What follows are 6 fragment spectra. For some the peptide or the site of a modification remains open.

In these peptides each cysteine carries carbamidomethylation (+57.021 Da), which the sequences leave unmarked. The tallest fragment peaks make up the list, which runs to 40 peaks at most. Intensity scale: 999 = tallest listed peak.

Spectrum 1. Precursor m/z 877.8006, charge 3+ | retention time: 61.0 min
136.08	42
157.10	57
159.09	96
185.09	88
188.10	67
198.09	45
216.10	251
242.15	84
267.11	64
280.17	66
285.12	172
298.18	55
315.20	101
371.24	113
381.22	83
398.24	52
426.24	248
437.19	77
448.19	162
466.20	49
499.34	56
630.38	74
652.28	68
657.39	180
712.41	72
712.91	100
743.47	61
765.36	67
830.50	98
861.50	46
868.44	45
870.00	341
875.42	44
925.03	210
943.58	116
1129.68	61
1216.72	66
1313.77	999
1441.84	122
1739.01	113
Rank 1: NTSYWLQPSLQPSSVISIMKPVR (confidence 0.99)
Modifications: none
Elemental formula: C119H191N31O34S
Precursor mass error: -3.4 ppm
Order taken from the database: N1-T2, S3-Y4, P8-L10, S14-V15, P21-R23
Marked peaks: 136.08 -> Y immonium | 157.10 -> int. PS-CO | 159.09 -> W immonium | 185.09 -> int. PS | 188.10 -> a2 | 198.09 -> b2-H2O | 216.10 -> b2 | 242.15 -> int. LQ | 280.17 -> int. PSL-H2O | 285.12 -> b3-H2O | 298.18 -> int. PSL | 371.24 -> y3 | 426.24 -> int. LQPS | 437.19 -> int. SYW | 448.19 -> b4-H2O | 466.20 -> b4 | 499.34 -> y4 | 630.38 -> y5 | 652.28 -> b5 | 657.39 -> y12 2+ | 712.41 -> y13-H2O 2+ | 712.91 -> y13-NH3 2+ | 743.47 -> y6 | 765.36 -> b6 | 830.50 -> y7 | 861.50 -> y16-NH3 2+ | 870.00 -> y16 2+ | 875.42 -> b7-H2O | 925.03 -> y17-H2O 2+ | 943.58 -> y8 | 1129.68 -> y10 | 1216.72 -> y11 | 1313.77 -> y12 | 1441.84 -> y13 | 1739.01 -> y16

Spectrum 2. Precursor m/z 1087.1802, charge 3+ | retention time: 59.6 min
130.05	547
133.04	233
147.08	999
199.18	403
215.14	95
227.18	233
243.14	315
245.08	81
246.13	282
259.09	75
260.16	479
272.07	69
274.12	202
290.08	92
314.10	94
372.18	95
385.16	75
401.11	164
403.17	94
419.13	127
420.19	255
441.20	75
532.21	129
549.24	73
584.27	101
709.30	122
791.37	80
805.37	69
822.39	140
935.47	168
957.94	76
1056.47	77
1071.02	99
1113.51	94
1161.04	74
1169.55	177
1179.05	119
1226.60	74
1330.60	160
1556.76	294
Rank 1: LITGCYNILANHADPNSGLDESILEECLQ (confidence 0.90)
Modifications: only the fixed ones
Elemental formula: C138H219N37O50S2
Precursor mass error: +0.5 ppm
Order taken from the database: T3-N7, L9-D14, P15-I23, L24-E25
Marked peaks: 130.05 -> y1-NH3 | 133.04 -> C(cam) immonium | 147.08 -> y1 | 199.18 -> a2 | 215.14 -> int. IT | 227.18 -> b2 | 243.14 -> y2-NH3 | 245.08 -> int. DE | 246.13 -> int. CL-CO | 259.09 -> int. EE | 260.16 -> y2 | 272.07 -> int. EC-H2O | 274.12 -> int. CL | 290.08 -> int. EC | 372.18 -> int. LEE | 401.11 -> int. EEC-H2O | 403.17 -> y3-NH3 | 419.13 -> int. EEC | 420.19 -> y3 | 532.21 -> y4-NH3 | 549.24 -> y4 | 584.27 -> int. PNSGLD | 791.37 -> y6 | 805.37 -> b7-NH3 | 822.39 -> b7 | 935.47 -> b8 | 1169.55 -> b22-H2O 2+ | 1226.60 -> b23-NH3 2+ | 1556.76 -> b14

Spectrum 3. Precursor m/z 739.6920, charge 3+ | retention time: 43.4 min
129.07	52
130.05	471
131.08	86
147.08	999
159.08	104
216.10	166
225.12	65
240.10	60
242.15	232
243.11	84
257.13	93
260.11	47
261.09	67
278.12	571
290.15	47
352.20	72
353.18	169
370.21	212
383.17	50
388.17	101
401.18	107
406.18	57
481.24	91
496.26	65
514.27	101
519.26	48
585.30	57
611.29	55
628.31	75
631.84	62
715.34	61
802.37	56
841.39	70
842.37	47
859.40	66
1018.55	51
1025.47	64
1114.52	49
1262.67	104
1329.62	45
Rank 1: SAGGQLNSSGPSASQLQQLQMQ (confidence 0.99)
Modifications: none
Elemental formula: C89H149N29O35S
Precursor mass error: +2.3 ppm
Order taken from the database: S1-A2, G4-Q5, P11-A13, S14-Q15, L16-Q18
Marked peaks: 129.07 -> y1-H2O | 130.05 -> y1-NH3 | 131.08 -> a2 | 147.08 -> y1 | 159.08 -> b2 | 216.10 -> b3 | 242.15 -> int. QL | 243.11 -> int. GGQ | 257.13 -> int. QQ | 260.11 -> y2-H2O | 261.09 -> y2-NH3 | 278.12 -> y2 | 370.21 -> int. QLQ | 383.17 -> b5-H2O | 388.17 -> y3-H2O | 401.18 -> b5 | 406.18 -> y3 | 496.26 -> b6-H2O | 514.27 -> b6 | 519.26 -> y4 | 611.29 -> b7-NH3 | 628.31 -> b7 | 715.34 -> b8 | 802.37 -> b9 | 841.39 -> b10-H2O | 842.37 -> b10-NH3 | 859.40 -> b10 | 1025.47 -> b12-H2O | 1114.52 -> b13 | 1329.62 -> b15

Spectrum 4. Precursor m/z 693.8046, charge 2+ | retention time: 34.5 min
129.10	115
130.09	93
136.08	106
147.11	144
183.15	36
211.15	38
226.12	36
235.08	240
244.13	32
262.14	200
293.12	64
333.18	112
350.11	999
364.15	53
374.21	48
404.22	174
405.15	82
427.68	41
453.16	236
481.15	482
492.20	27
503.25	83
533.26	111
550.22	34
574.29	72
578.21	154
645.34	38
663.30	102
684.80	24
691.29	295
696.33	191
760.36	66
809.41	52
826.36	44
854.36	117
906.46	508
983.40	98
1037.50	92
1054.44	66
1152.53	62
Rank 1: HN(-17.03)DMPIYEAADK (confidence 0.75)
Marked peaks: 129.10 -> y1-H2O | 130.09 -> y1-NH3 | 136.08 -> Y immonium | 147.11 -> y1 | 183.15 -> int. PI-CO | 211.15 -> int. PI | 235.08 -> b2 | 244.13 -> y2-H2O | 262.14 -> y2 | 293.12 -> int. YE | 333.18 -> y3 | 350.11 -> b3 | 364.15 -> int. YEA | 374.21 -> int. PIY | 404.22 -> y4 | 427.68 -> b7 2+ | 453.16 -> a4 | 481.15 -> b4 | 492.20 -> b8 2+ | 503.25 -> int. PIYE | 533.26 -> y5 | 550.22 -> a5 | 574.29 -> int. PIYEA | 578.21 -> b5 | 663.30 -> a6 | 684.80 -> p-H2O 2+ | 691.29 -> b6 | 696.33 -> y6 | 809.41 -> y7 | 826.36 -> a7 | 854.36 -> b7 | 906.46 -> y8 | 983.40 -> b8 | 1037.50 -> y9 | 1054.44 -> b9 | 1152.53 -> y10

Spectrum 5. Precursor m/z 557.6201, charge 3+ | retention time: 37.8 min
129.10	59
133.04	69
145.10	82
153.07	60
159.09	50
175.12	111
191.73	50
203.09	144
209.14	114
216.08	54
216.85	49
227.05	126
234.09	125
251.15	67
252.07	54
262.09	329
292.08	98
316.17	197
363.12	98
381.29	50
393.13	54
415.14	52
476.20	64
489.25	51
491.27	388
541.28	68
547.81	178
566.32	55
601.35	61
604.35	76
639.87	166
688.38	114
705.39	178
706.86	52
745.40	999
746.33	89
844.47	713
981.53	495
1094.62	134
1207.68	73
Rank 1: TCMAILHVGSAQQVR (confidence 0.99)
Modifications: only the fixed ones
Elemental formula: C69H119N23O21S2
Precursor mass error: -0.5 ppm
Order taken from the database: T1-C2, A11-V14
Marked peaks: 133.04 -> C(cam) immonium | 175.12 -> y1 | 203.09 -> int. MA | 234.09 -> a2 | 251.15 -> int. LH | 262.09 -> b2 | 292.08 -> int. CM | 316.17 -> int. MAI | 363.12 -> int. CMA | 393.13 -> b3 | 476.20 -> int. CMAI | 491.27 -> y9 2+ | 547.81 -> y10 2+ | 601.35 -> y5 | 604.35 -> y11 2+ | 639.87 -> y12 2+ | 688.38 -> y6 | 705.39 -> y13 2+ | 745.40 -> y7 | 844.47 -> y8 | 981.53 -> y9 | 1094.62 -> y10

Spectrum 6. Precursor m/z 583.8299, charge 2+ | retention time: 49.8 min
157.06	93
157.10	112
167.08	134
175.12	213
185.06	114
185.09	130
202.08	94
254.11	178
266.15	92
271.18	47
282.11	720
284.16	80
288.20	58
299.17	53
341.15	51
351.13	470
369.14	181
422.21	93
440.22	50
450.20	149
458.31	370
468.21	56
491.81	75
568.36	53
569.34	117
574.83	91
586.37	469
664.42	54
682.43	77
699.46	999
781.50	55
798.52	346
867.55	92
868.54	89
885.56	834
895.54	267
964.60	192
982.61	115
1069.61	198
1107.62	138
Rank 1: SN(-17.03)PSVLQGLLR (confidence 0.75)
Marked peaks: 157.06 -> a2 | 157.10 -> int. PS-CO | 167.08 -> int. PS-H2O | 175.12 -> y1 | 185.06 -> b2 | 185.09 -> int. PS | 254.11 -> a3 | 266.15 -> int. PSV-H2O | 271.18 -> y2-NH3 | 282.11 -> b3 | 284.16 -> int. PSV | 288.20 -> y2 | 299.17 -> int. LQG | 341.15 -> a4 | 351.13 -> b4-H2O | 369.14 -> b4 | 440.22 -> a5 | 450.20 -> b5-H2O | 458.31 -> y4 | 468.21 -> b5 | 491.81 -> y9 2+ | 569.34 -> y5-NH3 | 574.83 -> p-H2O 2+ | 586.37 -> y5 | 682.43 -> y6-NH3 | 699.46 -> y6 | 781.50 -> y7-NH3 | 798.52 -> y7 | 867.55 -> y8-H2O | 868.54 -> y8-NH3 | 885.56 -> y8 | 964.60 -> y9-H2O | 982.61 -> y9

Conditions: The digesting enzyme was trypsin. Mass spectrometer: Orbitrap Exploris 480. Fragmentation method: HCD.